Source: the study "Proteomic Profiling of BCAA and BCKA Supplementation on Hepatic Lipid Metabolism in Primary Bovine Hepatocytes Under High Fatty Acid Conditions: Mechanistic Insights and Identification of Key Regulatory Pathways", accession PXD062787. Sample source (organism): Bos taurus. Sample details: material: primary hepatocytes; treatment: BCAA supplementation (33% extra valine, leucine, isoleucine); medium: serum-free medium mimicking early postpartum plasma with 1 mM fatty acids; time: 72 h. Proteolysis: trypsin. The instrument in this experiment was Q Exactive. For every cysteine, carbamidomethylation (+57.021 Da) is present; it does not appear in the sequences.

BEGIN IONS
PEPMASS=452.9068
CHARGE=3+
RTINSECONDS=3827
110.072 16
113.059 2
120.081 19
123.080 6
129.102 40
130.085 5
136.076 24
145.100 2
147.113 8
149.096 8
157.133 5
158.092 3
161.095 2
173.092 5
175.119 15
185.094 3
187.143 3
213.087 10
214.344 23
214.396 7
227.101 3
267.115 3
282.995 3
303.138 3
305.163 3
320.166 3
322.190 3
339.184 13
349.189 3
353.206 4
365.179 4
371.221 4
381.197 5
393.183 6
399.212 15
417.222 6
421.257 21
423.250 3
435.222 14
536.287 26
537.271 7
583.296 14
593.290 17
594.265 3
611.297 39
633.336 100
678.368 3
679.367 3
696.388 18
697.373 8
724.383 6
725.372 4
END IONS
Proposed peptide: YRGFSIPDVFR
Estimated confidence: 0.99
Modifications: none | Monoisotopic mass: 1355.6986 Da | Error: -0.0 ppm | Bonds covered: 8 of 10 | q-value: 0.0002 | Observed mass: 1355.699 Da | Order not shown by the fragments: Y1-R2, G3-F4
Peak labels: 633.34: y_5+, 611.30: b_5+, 536.29: y_4+, 136.08: imm(Y), 421.26: y_3+, 120.08: imm(F), 696.39: a_6+, 593.29: b_5-H2O+, 175.12: y_1+, 583.30: b_10-NH3++, 213.09: internal PD, 417.22: y_7++, 724.38: b_6+, 594.27: b_5-NH3+, 185.09: internal PD-CO, 305.16: y_2-NH3+, 320.17: b_2+, 322.19: y_2+, 158.09: y_1-NH3+